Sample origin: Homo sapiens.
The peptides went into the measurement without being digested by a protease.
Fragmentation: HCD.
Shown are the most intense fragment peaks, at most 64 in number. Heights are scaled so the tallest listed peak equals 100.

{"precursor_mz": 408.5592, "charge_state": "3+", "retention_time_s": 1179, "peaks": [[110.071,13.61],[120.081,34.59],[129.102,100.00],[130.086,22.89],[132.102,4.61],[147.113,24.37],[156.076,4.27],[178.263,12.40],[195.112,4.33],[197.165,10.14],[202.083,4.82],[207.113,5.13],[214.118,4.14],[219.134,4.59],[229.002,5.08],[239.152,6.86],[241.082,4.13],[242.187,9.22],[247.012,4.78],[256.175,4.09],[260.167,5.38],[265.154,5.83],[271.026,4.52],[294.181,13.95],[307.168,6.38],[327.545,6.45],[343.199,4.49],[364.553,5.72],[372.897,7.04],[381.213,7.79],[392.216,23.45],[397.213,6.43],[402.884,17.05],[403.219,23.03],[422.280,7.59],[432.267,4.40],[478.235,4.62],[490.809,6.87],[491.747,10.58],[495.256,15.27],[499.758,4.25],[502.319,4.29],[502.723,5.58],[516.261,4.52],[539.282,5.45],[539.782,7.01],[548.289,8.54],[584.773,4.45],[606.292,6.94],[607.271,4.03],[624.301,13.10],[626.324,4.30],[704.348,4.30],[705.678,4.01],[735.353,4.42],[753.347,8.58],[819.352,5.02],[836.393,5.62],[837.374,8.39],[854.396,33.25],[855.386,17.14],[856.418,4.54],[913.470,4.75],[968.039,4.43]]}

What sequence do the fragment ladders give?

The precursor at m/z 408.5592, charge 3+, has a neutral mass of 1222.656 Da.

y series, C-terminal end first, starting from the mass of water plus a proton (19.018):
y1 147.113: +128.095 = K
y2 294.181: +147.068 = F
y3 381.213: +87.032 = S
y4 495.256: +114.043 = N
y5 624.301: +129.045 = E
y6 753.347: +129.046 = E
y7 854.396: +101.049 = T
Last y ion to whole peptide (MH+): 369.27 = unidentified residues

So far the sequence reads [gap 369.27]TEENSFK, with masses in place of the unread parts.

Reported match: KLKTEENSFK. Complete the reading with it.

369.27 = KLK (calculated 369.274)
Peptide mass: 1222.656 Da (calculated).

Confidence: secure
Assigned peaks:
129.102: y1-H2O
120.081: immonium F
854.396: y7
147.113: y1
403.219: precursor-NH3(3+) iso1
130.086: y1-NH3
402.884: precursor-NH3(3+)
495.256: y4
294.181: y2
624.301: y5
491.747: y8(2+)
242.187: b2
753.347: y6
548.289: y9(2+)
837.374: y7-NH3
381.213: y3
539.782: y9-NH3(2+)
606.292: y5-H2O
539.282: b9(2+)
202.083: NS internal
913.470: b8-NH3
478.235: y4-NH3
607.271: y5-NH3